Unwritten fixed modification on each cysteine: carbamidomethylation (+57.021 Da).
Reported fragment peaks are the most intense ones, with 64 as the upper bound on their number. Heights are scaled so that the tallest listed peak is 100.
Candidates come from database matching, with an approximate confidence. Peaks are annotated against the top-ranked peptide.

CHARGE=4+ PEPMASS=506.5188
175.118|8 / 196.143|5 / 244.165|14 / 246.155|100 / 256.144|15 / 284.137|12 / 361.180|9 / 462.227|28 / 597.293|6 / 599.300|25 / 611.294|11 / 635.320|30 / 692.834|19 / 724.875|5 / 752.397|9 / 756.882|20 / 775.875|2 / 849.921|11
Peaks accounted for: 175.12 = y1+, 246.16 = y2+, 361.18 = y3+, 462.23 = y4+, 635.32 = y10++, 692.83 = y11++, 756.88 = y12++, 849.92 = y13++, 599.30 = y14+++, 724.88 = b11++, 256.14 = int PW-CO, 284.14 = int PW
Shortlist: {"VKPWKDYRPMFITDAR": "more likely than not", "VKPWKDYRPMFLTDAR": "less likely"}
I/L variants: identical fragment masses.

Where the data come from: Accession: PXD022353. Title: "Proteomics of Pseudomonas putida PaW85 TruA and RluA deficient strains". Taxonomy: Pseudomonas putida KT2440. Recorded for this sample: strain: PaW85 (KT2440 isogenic); material: whole cells; genotype: wild type; medium: M9 glucose + casamino acids; time: mid-log phase. The protease here was trypsin. Which instrument? LTQ Orbitrap XL.